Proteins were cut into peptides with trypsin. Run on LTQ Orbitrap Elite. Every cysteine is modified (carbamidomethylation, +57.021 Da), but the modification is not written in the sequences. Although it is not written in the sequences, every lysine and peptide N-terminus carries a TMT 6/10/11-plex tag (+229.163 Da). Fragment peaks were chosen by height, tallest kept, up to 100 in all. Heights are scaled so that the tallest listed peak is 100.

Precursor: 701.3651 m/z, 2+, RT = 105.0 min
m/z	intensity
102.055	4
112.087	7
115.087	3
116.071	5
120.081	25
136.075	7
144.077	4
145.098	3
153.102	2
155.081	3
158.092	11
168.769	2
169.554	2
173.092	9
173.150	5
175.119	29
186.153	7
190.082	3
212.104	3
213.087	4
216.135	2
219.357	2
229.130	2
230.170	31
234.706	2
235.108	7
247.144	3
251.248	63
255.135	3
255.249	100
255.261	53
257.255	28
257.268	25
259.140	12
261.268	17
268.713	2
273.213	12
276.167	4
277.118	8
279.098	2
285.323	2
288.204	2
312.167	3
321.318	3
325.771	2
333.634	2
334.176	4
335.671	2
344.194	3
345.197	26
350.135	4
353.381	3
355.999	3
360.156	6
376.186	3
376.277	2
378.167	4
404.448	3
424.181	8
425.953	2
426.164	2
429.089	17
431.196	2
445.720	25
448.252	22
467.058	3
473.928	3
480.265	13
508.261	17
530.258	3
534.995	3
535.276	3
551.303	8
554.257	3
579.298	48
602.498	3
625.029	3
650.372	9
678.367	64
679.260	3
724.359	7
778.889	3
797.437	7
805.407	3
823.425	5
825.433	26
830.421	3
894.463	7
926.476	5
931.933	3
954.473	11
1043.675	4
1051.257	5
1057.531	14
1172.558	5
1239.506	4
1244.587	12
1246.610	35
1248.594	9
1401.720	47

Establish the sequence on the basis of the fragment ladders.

Precursor (2+) at m/z 701.3651: neutral mass 1400.716 Da.

y ions in order from the C-terminus, measured from water plus a proton (19.018):
y1 175.119: +156.101 = R
y2 276.167: +101.048 = T
y4 448.252: +172.085 = possibly A + T (order not shown)
y6 724.359: +276.107 = possibly E + F (order not shown)
y7 823.425: +99.066 = V
y8 894.463: +71.038 = A
y9 1057.531: +163.068 = Y
Delta (MH+ - last y): 344.19 = D with the terminal +229.16

Start at 1.007 (a proton) and follow the b series from the N-terminus:
b1 345.197: +344.190 = D with the terminal +229.16
b2 508.261: +163.064 = Y
b3 579.298: +71.037 = A
b4 678.367: +99.069 = V
b5 825.433: +147.066 = F
b6 954.473: +129.040 = E

The steps fix DYAVFE(172.085 Da)TR, where a mass stands for residues that they leave open.

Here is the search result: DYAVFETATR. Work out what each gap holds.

172.085 = TA (calculated 172.085)
The peptide's calculated mass is 1400.714 Da.

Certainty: near certain
Ion assignments:
102.055: immonium E
112.087: immonium R-NH3
120.081: immonium F
136.075: immonium Y
158.092: y(1)-NH3
175.119: y(1)
230.170: cleaved tag
259.140: y(2)-NH3
276.167: y(2)
334.176: int. YAV
345.197: b(1)
360.156: int. FET-H2O
376.186: int. VFE
378.167: int. FET
448.252: y(4)
480.265: a(2)
508.261: b(2)
551.303: a(3)
579.298: b(3)
650.372: a(4)
678.367: b(4)
724.359: y(6)
797.437: a(5)
823.425: y(7)
825.433: b(5)
894.463: y(8)
926.476: a(6)
954.473: b(6)
1057.531: y(9)
1401.720: p